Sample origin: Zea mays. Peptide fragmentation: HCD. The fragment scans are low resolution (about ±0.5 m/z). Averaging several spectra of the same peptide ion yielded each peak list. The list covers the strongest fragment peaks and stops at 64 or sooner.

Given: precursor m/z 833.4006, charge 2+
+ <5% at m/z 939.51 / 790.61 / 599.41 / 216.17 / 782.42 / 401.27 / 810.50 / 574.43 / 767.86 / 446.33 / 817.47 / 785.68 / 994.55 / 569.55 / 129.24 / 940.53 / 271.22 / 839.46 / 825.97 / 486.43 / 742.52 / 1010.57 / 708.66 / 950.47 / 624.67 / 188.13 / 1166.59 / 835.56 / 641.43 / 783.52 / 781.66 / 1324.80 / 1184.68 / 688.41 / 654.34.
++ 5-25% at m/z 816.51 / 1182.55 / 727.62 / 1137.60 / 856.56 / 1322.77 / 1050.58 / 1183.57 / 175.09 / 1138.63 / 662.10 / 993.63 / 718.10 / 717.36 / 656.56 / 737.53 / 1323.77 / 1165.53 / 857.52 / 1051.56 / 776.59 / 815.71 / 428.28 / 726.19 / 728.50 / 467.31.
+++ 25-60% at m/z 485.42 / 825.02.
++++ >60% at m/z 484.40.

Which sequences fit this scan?
NTQGQSGHEAGDPVLR [99%]

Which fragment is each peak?
484.40 [y4], 485.42 [y4 iso1], 1182.55 [b12], 727.62 [y7], 1137.60 [y11], 856.56 [y8], 1322.77 [y13], 1050.58 [y10], 1183.57 [b12 iso1], 175.09 [y1], 1138.63 [y11 iso1], 662.10 [y13^2], 993.63 [y9], 656.56 [y6], 1323.77 [y13 iso1], 1165.53 [b12-NH3], 857.52 [y8 iso1], 1051.56 [y10 iso1], 776.59 [y15^2], 728.50 [y7 iso1], 467.31 [y4-NH3], 939.51 [b9], 216.17 [b2], 782.42 [a8], 401.27 [b4], 810.50 [b8], 994.55 [y9 iso1], 569.55 [y11^2], 940.53 [b9 iso1], 271.22 [y2-NH3], 839.46 [y8-NH3], 1010.57 [b10], 188.13 [a2], 1166.59 [b12-NH3 iso1]

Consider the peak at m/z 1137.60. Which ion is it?
You are looking at y11 at m/z 1137.60, which corresponds to the last 11 residues (SGHEAGDPVLR), charge 1+.

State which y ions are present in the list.
y1, y4, y6, y7, y8, y9, y10, y11, y13 and y15.

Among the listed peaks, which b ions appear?
b2, b4, b8, b9, b10 and b12.